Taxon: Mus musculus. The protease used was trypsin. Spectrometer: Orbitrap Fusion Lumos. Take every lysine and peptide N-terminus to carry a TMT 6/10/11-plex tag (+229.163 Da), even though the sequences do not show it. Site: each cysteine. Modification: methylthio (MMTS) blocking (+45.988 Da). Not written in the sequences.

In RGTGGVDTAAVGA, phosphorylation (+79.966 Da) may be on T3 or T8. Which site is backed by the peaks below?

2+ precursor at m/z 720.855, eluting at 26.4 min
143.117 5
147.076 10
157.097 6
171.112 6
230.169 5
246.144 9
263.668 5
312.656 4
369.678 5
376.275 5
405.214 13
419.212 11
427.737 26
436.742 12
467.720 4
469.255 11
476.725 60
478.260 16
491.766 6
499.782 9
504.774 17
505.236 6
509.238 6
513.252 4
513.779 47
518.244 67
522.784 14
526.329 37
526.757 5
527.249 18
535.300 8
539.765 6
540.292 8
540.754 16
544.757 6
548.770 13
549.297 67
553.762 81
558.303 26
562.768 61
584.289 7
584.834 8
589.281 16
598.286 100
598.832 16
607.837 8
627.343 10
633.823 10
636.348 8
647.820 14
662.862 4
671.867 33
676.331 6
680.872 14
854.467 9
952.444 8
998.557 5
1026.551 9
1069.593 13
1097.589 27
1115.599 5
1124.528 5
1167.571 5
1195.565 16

The peptide is RGT[+79.9663]GGVDTAAVGA; the site is T3. There is a fit between b_6^2 at 419.212, b_7^2 at 476.725 and b_7 at 952.444 and T3, and none between b_6^2 at 419.212, b_7^2 at 476.725 and b_7 at 952.444 and T8.

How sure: secure
What each peak is:
* 598.286 = b_10^2
* 553.762 = b_9-H2O^2
* 518.244 = b_8-H2O^2
* 549.297 = b_10-H3PO4^2
* 562.768 = b_9^2
* 476.725 = b_7^2
* 513.779 = b_9-H3PO4^2
* 526.329 = b_3-H3PO4
* 671.867 = precursor-H3PO4^2
* 1097.589 = b_10-H3PO4
* 427.737 = b_7-H3PO4^2
* 527.249 = b_8^2
* 478.260 = b_8-H3PO4^2
* 1195.565 = b_10
* 589.281 = b_10-H2O^2
* 598.832 = b_11-H3PO4^2
* 647.820 = b_11^2
* 419.212 = b_6^2
* 147.076 = y_2
* 627.343 = b_12-H3PO4^2
* 1026.551 = b_9-H3PO4
* 854.467 = b_7-H3PO4
* 246.144 = y_3
* 952.444 = b_7
* 157.097 = GV internal
* 171.112 = AV internal
* 676.331 = b_12^2
* 1167.571 = a_10
* 143.117 = AV-CO internal
* 1124.528 = b_9
* 230.169 = intact tag
* 467.720 = b_7-H2O^2